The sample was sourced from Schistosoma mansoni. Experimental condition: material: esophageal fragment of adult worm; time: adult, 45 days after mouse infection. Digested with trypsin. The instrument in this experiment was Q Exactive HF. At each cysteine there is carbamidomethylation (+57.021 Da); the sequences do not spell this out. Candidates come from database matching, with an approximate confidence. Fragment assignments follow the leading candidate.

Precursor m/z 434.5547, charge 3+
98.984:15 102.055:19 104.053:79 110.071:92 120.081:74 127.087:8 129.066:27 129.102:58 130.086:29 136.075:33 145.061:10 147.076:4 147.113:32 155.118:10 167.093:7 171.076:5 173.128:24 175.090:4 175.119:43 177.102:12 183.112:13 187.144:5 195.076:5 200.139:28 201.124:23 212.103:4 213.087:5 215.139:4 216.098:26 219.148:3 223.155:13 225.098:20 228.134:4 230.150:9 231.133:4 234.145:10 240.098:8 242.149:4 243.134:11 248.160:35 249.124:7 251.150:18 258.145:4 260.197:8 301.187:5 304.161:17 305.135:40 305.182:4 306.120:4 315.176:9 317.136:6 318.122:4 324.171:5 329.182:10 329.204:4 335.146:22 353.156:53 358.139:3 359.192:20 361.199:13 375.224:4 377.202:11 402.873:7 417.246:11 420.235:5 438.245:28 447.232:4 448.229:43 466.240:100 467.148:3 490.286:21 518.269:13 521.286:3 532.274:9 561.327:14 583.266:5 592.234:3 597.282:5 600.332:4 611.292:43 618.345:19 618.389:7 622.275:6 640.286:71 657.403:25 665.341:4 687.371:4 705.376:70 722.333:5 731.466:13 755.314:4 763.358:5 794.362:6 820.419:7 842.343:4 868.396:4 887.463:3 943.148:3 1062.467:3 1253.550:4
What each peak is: 466.240 -> b4, 110.071 -> immonium H, 104.053 -> immonium M, 705.376 -> y7, 129.102 -> y1-H2O, 353.156 -> b3, 448.229 -> b4-H2O, 248.160 -> y2, 147.113 -> y1, 130.086 -> y1-NH3, 438.245 -> a4, 129.066 -> int GA, 216.098 -> int SQ, 335.146 -> b3-H2O, 490.286 -> y4, 225.098 -> b2, 359.192 -> y3-H2O, 618.345 -> y6, 102.055 -> immonium E, 561.327 -> y5, 377.202 -> y3, 243.134 -> int LE, 329.182 -> int SQL, 145.061 -> int SG, 230.150 -> y2-H2O, 794.362 -> b8-H2O, 597.282 -> b5, 600.332 -> y6-H2O, 687.371 -> y7-H2O, 242.149 -> int QL, 215.139 -> int LE-CO, 231.133 -> y2-NH3
Proposed peptides:
1. HSQLMSGALETK, probability 0.99
Mods: none | Theoretical neutral mass: 1300.6445 Da | Error: -1.7 ppm | Intensity explained: 53% | Cleavages seen: 10 of 11 | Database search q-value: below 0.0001 | Protein: Small ribosomal subunit protein uS13 (G4VH28) | Protein's organism: Schistosoma mansoni | Measured neutral mass: 1300.642 Da